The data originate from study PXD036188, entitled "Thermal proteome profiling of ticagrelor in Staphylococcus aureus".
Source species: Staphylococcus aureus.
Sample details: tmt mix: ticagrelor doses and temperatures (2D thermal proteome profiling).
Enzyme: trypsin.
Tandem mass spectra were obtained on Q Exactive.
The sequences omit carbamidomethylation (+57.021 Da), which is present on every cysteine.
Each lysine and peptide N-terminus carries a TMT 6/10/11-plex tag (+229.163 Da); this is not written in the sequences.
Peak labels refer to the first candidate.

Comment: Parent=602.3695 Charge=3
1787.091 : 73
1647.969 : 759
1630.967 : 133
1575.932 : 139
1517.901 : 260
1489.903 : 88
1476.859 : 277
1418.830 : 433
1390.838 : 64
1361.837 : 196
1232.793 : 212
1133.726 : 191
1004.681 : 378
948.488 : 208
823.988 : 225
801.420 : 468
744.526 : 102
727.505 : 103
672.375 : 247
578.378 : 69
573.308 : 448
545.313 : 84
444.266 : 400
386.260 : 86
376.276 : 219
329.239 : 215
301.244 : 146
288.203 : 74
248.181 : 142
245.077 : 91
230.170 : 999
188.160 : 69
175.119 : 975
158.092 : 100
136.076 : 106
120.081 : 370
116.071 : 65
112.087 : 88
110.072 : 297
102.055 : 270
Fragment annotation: 175.119 (y(1)), 288.203 (y(2)), 744.526 (y(4)), 1004.681 (y(6)), 1133.726 (y(7)), 1232.793 (y(8)), 1361.837 (y(9)), 1476.859 (y(10)), 329.239 (b(1)), 444.266 (b(2)), 573.308 (b(3)), 672.375 (b(4)), 801.420 (b(5)), 948.488 (b(6)), 1418.830 (b(8)), 1517.901 (b(9)), 158.092 (y(1)-NH3), 727.505 (y(4)-NH3), 301.244 (a(1)), 545.313 (a(3)), 1390.838 (a(8)), 1489.903 (a(9)), 245.077 (internal-DE), 102.055 (E immonium), 112.087 (R-NH3 immonium), 120.081 (F immonium), 230.170 (cleaved tag)
Match: VDEVEFIKVIR
Match confidence: 99%
PTMs: only the fixed ones
Chemical formula: C78[13C]8H143N17[15N]2O22
Calculated monoisotopic mass: 1804.0864 Da
Error: +0.1 ppm
Cleavages seen: 10 of 10
Protein: Large ribosomal subunit protein bL25 (rplY, Q99WA2)
Species: Staphylococcus aureus
Order not shown by the fragments: none